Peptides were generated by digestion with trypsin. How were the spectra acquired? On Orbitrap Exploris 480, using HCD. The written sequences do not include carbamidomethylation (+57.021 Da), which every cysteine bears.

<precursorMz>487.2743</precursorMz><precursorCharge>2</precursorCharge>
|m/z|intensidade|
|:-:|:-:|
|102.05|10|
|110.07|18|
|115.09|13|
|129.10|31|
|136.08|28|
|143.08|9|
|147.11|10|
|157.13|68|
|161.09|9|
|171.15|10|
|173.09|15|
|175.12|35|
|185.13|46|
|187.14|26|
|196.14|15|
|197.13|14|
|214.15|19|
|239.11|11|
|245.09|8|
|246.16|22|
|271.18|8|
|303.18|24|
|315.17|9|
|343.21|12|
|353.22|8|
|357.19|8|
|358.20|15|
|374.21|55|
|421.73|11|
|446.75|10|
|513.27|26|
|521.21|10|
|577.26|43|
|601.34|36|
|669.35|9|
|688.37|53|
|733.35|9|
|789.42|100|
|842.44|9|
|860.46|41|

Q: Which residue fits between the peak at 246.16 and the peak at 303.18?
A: The step is 57.02; glycine (G) has residue mass 57.02 and matches it.

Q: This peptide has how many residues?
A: A total of 10 residues.

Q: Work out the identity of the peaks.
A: 175.12 [y1], 246.16 [y2], 303.18 [y3], 374.21 [y4], 601.34 [y6], 688.37 [y7], 789.42 [y8], 860.46 [y9], 185.13 [b2], 357.19 [y4-NH3], 842.44 [y9-H2O], 421.73 [y9-H2O++], 157.13 [a2], 173.09 [internal-AT], 315.17 [internal-SNL]

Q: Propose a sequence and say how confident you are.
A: LATSNLAGAR
Confidence in the match: high, 99%